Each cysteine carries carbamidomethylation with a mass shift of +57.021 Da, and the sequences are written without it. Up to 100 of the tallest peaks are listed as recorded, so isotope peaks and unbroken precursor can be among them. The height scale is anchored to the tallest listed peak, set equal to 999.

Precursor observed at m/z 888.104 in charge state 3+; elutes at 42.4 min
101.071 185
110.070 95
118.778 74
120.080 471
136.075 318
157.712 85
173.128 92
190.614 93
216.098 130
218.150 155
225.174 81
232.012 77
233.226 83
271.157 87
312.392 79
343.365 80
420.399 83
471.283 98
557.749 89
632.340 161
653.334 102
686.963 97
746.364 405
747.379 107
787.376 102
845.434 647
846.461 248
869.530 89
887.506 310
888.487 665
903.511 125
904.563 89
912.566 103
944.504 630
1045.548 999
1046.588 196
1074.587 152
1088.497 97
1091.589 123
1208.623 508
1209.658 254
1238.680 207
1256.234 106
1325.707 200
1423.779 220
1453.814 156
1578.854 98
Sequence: PIHHFLGTSTFSQYTVVDENAVAK as its M+1 isotope (50%); or PIHHFLGTSTFSQ[Deamidated]YTVVDENAVAK (40%)
A deamidated peptide is hard to tell from a heavier isotope of the unmodified one.
Measured neutral mass: 2661.290 Da (M+1 peak)
Assignments for the first candidate:
ion	m/z
y2	218.150
y7	746.364
y8	845.434
y9	944.504
y10	1045.548
y11	1208.623
b5	632.340
SQ internal	216.098
immonium Q	101.071
immonium H	110.070
immonium F	120.080
immonium Y	136.075

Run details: The sample derives from Homo sapiens. Cleaved with trypsin. Spectra were acquired by HCD fragmentation.